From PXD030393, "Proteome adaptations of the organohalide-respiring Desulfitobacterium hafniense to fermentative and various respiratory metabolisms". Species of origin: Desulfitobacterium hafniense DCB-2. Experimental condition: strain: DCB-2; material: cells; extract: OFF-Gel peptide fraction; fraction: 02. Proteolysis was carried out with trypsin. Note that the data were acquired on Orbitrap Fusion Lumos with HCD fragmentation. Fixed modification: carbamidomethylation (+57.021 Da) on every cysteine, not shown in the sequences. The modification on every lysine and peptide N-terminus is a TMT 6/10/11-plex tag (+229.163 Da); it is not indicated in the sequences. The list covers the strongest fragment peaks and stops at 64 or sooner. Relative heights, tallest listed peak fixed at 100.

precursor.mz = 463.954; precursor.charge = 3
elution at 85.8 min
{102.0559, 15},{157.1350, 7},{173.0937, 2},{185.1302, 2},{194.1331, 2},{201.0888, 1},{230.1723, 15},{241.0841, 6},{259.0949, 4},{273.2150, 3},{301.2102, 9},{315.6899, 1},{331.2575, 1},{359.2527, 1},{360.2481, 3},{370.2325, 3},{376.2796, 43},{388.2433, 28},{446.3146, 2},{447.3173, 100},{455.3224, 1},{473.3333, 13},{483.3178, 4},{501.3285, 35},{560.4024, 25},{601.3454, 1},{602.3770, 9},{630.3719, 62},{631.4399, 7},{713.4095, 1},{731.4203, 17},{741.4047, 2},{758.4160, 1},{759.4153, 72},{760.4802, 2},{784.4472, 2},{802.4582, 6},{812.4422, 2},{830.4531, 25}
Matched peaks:
- imm. E, 102.06
- internal AL-28, 157.14
- internal EA-28, 173.09
- internal AL, 185.13
- internal EA, 201.09
- tag ion, 230.17
- internal EE-18, 241.08
- internal EE, 259.09
- a1, 273.22
- b1, 301.21
- y1-17, 359.25
- a2, 360.25
- b2-18, 370.23
- y1, 376.28
- b2, 388.24
- y2, 447.32
- a3, 473.33
- b3-18, 483.32
- b3, 501.33
- y3, 560.40
- a4, 602.38
- b4, 630.37
- y4, 631.44
- a5, 731.42
- b5-18, 741.40
- b5, 759.42
- y5, 760.48
- a6, 802.46
- b6-18, 812.44
- b6, 830.45
Proposed peptides:
1. ASIEEALAK (confidence 99%)
PTMs: only the fixed ones
Chemical formula: C56[13C]8H110N12[15N]2O19
Theoretical neutral mass: 1388.8281 Da
Cleavages seen: 8 of 8
Stretches of unproven order: none